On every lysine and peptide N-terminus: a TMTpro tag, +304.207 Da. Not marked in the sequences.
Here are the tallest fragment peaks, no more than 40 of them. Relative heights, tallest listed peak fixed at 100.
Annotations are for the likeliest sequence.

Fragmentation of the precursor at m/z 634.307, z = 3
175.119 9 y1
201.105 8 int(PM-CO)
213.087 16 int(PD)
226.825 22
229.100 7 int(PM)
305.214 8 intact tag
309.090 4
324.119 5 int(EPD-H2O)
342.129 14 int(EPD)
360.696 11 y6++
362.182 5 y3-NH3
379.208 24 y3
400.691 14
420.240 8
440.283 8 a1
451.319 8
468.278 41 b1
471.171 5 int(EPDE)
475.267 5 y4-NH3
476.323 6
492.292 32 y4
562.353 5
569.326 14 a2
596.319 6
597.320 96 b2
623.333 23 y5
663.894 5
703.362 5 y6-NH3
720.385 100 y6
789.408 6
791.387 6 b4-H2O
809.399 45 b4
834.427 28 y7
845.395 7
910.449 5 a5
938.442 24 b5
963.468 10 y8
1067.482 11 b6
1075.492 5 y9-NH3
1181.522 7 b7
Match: YEPDEENPMLGFR, probability 99%
Modified residues: only the fixed ones; Formula: C78[13C]7H126N18[15N]2O27S; Theoretical neutral mass: 1899.8998 Da; Residues whose order the peaks leave open: P3-D4, G11-F12

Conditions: The protease here was trypsin. The peptides were measured on Orbitrap Fusion Lumos.